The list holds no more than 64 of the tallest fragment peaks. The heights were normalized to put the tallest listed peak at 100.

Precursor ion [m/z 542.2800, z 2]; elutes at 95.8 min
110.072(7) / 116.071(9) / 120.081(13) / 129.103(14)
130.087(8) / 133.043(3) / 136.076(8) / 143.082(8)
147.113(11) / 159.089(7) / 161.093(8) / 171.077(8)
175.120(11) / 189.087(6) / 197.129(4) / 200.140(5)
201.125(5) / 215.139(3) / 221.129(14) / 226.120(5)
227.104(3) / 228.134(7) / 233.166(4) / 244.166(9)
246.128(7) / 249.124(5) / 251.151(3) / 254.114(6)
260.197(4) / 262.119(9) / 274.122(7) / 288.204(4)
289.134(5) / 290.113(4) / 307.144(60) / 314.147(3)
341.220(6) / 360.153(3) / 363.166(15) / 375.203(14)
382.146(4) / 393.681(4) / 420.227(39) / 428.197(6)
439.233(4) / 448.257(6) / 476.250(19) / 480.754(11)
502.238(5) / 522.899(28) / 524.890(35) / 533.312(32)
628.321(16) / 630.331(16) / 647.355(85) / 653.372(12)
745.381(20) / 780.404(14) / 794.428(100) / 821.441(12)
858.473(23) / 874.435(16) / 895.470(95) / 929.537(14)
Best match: STTFNLLC[+57.0215]K
Probability correct: 99%
Competing matches: -
Modified residues: carbamidomethylation on C8
Molecular formula: C47H78N12O15S
Precursor mass error: +2.2 ppm
Matched intensity: 65%
Cleavages seen: 7 of 8
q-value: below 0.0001
Organism: Toxoplasma gondii
Neutral mass: 1082.545 Da
Order taken from the database: S1-T2
Marked peaks: 120.081 immonium F | 129.103 y1-H2O | 130.087 y1-NH3 | 133.043 immonium C(cam) | 147.113 y1 | 161.093 a2 | 171.077 b2-H2O | 189.087 b2 | 200.140 int. NL-CO | 221.129 int. TF-CO | 228.134 int. NL | 246.128 int. LC[+57.0215]-CO | 249.124 int. TF | 262.119 int. FN | 274.122 int. LC[+57.0215] | 289.134 y2-H2O | 290.113 y2-NH3 | 307.144 y2 | 341.220 int. NLL | 363.166 int. TFN | 375.203 int. FNL | 420.227 y3 | 439.233 y7-H2O 2+ | 476.250 int. TFNL | 533.312 y4 | 630.331 y5-NH3 | 647.355 y5 | 794.428 y6 | 895.470 y7

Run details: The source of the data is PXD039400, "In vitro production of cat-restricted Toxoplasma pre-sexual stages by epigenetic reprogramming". Species in the dataset: Homo sapiens and Toxoplasma gondii RH. Infected human fibroblasts were lysed in cell lysis buffer. Proteins were stacked on a NuPAGE gel and digested in-gel with trypsin. NanoLC-MS/MS used a 200 cm µPAC column, a 360-min gradient and a Q Exactive HF. Sample conditions: strain: RH AP2XII-1 mAID / AP2XI-2 mAID; material: infected human foreskin fibroblast cells; genotype: AP2XII-1 and AP2XI-2 conditional double knockdown (auxin-inducible degron); treatment: indole-3-acetic acid (AP2 depletion); time: 48 h; medium: DMEM with 10% fetal bovine serum. The digest was prepared with trypsin. The measurements were made on Q Exactive HF.